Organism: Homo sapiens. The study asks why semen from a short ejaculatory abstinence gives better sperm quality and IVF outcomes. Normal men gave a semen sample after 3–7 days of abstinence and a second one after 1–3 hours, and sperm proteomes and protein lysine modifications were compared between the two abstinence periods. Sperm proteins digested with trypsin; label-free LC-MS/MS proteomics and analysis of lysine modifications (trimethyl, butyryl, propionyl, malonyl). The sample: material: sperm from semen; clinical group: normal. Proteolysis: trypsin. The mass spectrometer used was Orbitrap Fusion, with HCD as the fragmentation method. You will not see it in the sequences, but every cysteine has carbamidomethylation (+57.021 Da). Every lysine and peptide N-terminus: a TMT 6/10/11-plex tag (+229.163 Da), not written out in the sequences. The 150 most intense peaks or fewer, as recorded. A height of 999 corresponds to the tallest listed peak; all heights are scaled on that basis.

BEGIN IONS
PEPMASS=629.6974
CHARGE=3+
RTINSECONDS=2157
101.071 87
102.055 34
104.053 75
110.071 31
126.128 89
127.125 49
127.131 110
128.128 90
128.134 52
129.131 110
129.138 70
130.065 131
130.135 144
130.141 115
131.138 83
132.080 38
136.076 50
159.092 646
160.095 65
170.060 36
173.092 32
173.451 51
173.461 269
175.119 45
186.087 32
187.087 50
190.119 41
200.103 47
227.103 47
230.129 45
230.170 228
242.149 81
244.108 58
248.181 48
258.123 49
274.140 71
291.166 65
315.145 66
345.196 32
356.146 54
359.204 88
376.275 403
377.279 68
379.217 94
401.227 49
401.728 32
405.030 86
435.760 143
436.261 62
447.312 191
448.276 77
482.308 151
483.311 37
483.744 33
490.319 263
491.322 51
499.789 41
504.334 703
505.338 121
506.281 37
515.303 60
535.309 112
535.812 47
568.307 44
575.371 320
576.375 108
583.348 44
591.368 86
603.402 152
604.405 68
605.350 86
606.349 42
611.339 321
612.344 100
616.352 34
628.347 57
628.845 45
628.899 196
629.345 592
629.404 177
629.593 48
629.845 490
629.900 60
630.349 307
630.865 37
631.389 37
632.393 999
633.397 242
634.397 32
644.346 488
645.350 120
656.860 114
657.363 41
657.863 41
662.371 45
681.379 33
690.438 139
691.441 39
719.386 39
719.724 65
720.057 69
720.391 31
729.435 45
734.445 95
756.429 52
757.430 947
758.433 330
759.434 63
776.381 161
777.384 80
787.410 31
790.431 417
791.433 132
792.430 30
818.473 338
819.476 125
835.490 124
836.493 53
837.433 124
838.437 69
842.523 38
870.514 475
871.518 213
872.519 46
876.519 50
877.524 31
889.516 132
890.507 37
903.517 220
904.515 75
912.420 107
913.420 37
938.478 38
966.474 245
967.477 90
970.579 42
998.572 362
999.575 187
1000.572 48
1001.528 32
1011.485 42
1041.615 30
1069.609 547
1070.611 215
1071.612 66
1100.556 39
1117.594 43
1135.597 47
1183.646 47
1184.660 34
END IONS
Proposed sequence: DLGELLQAWGAGAK - 0.99
Modifications: only the fixed ones | Molecular formula: C80[13C]8H141N19[15N]2O24 | Theoretical neutral mass: 1886.0667 Da | Error: +1.9 ppm | Matched intensity: 55% | Bond coverage: 12 of 13 | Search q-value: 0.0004 | Source protein: Coiled-coil domain-containing protein 22 (CCDC22, O60826) | Position in protein: 271-284 | Observed mass: 1886.070 Da | Order not fixed by the main ion series: L2-G3
Marked peaks: 101.071 (immonium Q); 102.055 (immonium E); 126.128 (tag reporter); 127.125 (tag reporter); 127.131 (tag reporter); 128.128 (tag reporter); 128.134 (tag reporter); 129.131 (tag reporter); 129.138 (tag reporter); 130.135 (tag reporter); 130.141 (tag reporter); 131.138 (tag reporter); 159.092 (immonium W); 160.095 (immonium W iso1); 186.087 (internal GAG); 200.103 (internal QA); 230.129 (internal AW-CO); 230.170 (tag ion); 242.149 (internal LQ); 244.108 (internal WG); 258.123 (internal AW); 315.145 (internal AWG); 345.196 (b1); 376.275 (y1); 377.279 (y1 iso1); 401.227 (y6-NH3++); 401.728 (y6-NH3++ iso1); 447.312 (y2); 504.334 (y3); 505.338 (y3 iso1); 515.303 (b3); 575.371 (y4); 576.375 (y4 iso1); 616.352 (a4); 632.393 (y5); 633.397 (y5 iso1); 634.397 (y5 iso2); 644.346 (b4); 645.350 (b4 iso1); 729.435 (a5); 757.430 (b5); 758.433 (b5 iso1); 759.434 (b5 iso2); 818.473 (y6); 819.476 (y6 iso1); 842.523 (a6); 870.514 (b6); 871.518 (b6 iso1); 872.519 (b6 iso2); 889.516 (y7); 970.579 (a7); 998.572 (b7); 999.575 (b7 iso1); 1000.572 (b7 iso2); 1041.615 (a8); 1069.609 (b8); 1070.611 (b8 iso1); 1071.612 (b8 iso2)